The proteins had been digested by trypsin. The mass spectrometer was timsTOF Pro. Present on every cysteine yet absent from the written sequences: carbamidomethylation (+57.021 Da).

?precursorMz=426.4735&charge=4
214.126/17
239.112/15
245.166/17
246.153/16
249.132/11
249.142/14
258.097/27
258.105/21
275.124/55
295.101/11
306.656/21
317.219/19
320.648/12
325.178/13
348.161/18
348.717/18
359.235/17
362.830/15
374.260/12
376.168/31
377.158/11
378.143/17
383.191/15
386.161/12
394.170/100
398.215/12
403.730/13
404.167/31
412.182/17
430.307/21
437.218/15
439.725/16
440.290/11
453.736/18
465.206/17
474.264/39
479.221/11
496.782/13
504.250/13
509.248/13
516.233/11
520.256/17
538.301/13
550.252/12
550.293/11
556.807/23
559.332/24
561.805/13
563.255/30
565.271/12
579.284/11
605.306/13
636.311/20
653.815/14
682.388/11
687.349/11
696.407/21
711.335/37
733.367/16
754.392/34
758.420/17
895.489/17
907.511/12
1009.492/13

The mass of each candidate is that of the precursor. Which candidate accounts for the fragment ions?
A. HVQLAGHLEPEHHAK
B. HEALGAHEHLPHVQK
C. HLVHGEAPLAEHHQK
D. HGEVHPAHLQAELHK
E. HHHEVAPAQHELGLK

E

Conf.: high
Assignments: 317.22 -> y3+; 430.31 -> y4+; 696.41 -> y6+; 895.49 -> y8+; 496.78 -> y9++; 275.12 -> b2+; 412.18 -> b3+; 320.65 -> b5++; 711.34 -> b6+; 504.25 -> b9++; 403.73 -> y7-H2O++; 394.17 -> b3-H2O+; 386.16 -> int(HHE-H2O); 404.17 -> int(HHE); 437.22 -> int(HEVA); 563.26 -> int(PAQHE)